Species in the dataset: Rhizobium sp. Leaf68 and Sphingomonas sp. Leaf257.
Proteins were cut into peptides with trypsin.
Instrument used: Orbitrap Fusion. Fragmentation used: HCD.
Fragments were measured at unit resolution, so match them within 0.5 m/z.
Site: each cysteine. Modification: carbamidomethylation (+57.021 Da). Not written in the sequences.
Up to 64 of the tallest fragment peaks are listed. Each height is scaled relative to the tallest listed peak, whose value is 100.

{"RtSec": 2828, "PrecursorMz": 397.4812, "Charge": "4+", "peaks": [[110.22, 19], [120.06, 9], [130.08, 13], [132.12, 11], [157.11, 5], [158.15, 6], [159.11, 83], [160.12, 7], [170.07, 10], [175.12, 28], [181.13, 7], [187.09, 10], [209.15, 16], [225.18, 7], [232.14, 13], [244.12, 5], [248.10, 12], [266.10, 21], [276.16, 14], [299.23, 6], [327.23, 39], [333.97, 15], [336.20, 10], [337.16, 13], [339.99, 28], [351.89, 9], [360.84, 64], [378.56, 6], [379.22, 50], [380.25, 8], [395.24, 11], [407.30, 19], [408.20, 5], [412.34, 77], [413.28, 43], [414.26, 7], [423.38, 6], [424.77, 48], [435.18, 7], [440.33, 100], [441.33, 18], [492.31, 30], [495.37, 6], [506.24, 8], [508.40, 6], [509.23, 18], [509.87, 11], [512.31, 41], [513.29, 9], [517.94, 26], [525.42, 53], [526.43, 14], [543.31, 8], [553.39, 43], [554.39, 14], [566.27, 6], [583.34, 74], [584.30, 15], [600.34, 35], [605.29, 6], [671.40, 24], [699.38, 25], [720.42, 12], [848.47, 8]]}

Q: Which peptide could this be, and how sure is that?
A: RLGLLWGAHAVHTR [very strong, 99%]

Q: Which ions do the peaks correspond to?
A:
175.12: y1
276.16: y2
413.28: y3
512.31: y4
583.34: y5
720.42: y6
360.84: y6 2+
848.47: y8
424.77: y8 2+
517.94: y9 2+
327.23: b3
440.33: b4
553.39: b5
157.11: y1-H2O
158.15: y1-NH3
395.24: y3-H2O
495.37: y4-NH3
566.27: y5-NH3
423.38: b4-NH3
299.23: a3
412.34: a4
525.42: a5
110.22: Imm-H
159.11: Imm-W
414.26: y3 isotope
441.33: b4 isotope
513.29: y4 isotope
554.39: b5 isotope
584.30: y5 isotope

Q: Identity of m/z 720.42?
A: m/z 720.42, ion y6, the last 6 residues (HAVHTR), charge 1+.

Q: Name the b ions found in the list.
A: b3, b4 and b5.

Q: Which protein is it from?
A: Pyruvate kinase (pyk, A0A7Y7QX48, Sphingomonas sanguinis), residues 412 to 425; number of other genes with the same peptide: 3.